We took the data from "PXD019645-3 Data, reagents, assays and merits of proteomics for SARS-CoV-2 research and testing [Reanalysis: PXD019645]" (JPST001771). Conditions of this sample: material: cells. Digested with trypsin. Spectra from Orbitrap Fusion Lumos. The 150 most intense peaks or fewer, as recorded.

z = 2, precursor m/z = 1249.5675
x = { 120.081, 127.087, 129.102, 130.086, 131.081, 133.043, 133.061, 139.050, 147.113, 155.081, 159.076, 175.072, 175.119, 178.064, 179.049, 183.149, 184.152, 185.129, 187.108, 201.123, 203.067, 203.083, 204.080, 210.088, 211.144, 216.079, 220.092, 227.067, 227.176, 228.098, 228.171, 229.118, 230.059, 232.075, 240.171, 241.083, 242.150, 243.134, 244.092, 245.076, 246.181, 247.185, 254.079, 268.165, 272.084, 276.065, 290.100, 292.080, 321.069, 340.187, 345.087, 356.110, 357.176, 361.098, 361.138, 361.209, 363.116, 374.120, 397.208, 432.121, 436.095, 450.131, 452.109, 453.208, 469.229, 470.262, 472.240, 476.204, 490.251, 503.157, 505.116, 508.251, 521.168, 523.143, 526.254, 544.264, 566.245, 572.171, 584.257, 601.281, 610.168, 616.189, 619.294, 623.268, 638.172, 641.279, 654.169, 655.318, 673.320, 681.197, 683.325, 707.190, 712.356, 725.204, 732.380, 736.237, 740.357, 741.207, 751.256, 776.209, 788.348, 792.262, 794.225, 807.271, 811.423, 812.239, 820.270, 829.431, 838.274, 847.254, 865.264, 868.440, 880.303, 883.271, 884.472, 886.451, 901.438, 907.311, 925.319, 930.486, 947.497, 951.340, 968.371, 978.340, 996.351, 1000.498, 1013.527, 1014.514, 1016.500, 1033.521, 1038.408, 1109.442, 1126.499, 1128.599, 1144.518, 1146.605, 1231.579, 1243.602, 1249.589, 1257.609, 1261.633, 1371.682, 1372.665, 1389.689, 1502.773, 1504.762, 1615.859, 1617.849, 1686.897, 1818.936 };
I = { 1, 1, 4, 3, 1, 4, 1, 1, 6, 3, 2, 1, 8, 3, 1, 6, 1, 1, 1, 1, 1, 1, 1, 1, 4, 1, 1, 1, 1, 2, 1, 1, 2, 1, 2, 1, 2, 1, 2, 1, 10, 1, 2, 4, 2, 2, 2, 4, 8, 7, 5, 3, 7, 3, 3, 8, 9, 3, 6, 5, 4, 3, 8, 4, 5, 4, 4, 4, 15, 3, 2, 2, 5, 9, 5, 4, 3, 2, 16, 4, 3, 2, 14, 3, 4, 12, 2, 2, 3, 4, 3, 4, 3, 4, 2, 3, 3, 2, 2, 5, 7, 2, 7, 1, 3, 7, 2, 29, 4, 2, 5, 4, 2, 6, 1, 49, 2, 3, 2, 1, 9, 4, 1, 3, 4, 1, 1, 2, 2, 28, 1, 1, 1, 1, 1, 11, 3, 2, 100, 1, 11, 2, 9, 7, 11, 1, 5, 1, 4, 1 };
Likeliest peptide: ASSDC[Carbamidomethyl]C[Carbamidomethyl]MALLQDIFGPLEEDVK (near certain, 99%)
PTMs: carbamidomethylation on C5 and carbamidomethylation on C6 | Formula: C105H168N26O38S3 | Monoisotopic mass: 2497.1175 Da | Mass error: +1.2 ppm | Bond coverage: 19 of 21 | Order not fixed by the main ion series: A1-S2, S3-D4
Assigned peaks: 886.451 is y8+, 829.431 is y7+, 1033.521 is y9+, 584.257 is int PLEED, 490.251 is y4+, 619.294 is y5+, 1261.633 is y11+, 1146.605 is y10+, 1502.773 is y13+, 246.181 is y2+, 1372.665 is y12-NH3+, 363.116 is int C[Carbamidomethyl]MA, 523.143 is int C[Carbamidomethyl]C[Carbamidomethyl]MA, 452.109 is int C[Carbamidomethyl]C[Carbamidomethyl]M, 361.209 is y3+, 321.069 is int C[Carbamidomethyl]C[Carbamidomethyl], 357.176 is int LQD, 1389.689 is y12+, 812.239 is b7+, 794.225 is b7-H2O+, 340.187 is int PLE, 883.271 is b8+, 397.208 is int GPLE, 147.113 is y1+, 183.149 is int PL-CO, 1615.859 is y14+, 865.264 is b8-H2O+, 469.229 is int PLEE, 521.168 is b5+, 436.095 is int DC[Carbamidomethyl]C[Carbamidomethyl], 133.043 is imm. C(cam), 868.440 is y8-H2O+, 996.351 is b9+, 681.197 is b6+, 601.281 is y5-H2O+, 470.262 is int LLQD, 1686.897 is y15+, 292.080 is int C[Carbamidomethyl]M, 211.144 is int PL, 472.240 is y4-H2O+, 268.165 is int GPL, 129.102 is y1-H2O+, 683.325 is int PLEEDV, 503.157 is b5-H2O+, 374.120 is int EED, 361.138 is b4+, 450.131 is int SSDC[Carbamidomethyl], 356.110 is int EED-H2O, 978.340 is b9-H2O+, 130.086 is y1-NH3+, 811.423 is y7-H2O+, 155.081 is int GP, 159.076 is b2+, 276.065 is int DC[Carbamidomethyl], 244.092 is int QD, 732.380 is y6+, 1016.500 is y9-NH3+, 1371.682 is y12-H2O+, 228.098 is b3-H2O+, 290.100 is int SSD, 242.150 is int LQ, 127.087 is int GP-CO, 120.081 is imm. F, 228.171 is y2-H2O+, 203.067 is int SD, 245.076 is int ED, 247.185 is y2+ isotope, 1109.442 is b10+, 968.371 is a9+, 185.129 is int AL, 1128.599 is y10-H2O+, 243.134 is int LE, 229.118 is int DI, 227.067 is int ED-H2O, 184.152 is int PL-CO isotope, 175.072 is int SS, 201.123 is int DI-CO, 131.081 is a2+, 227.176 is int LL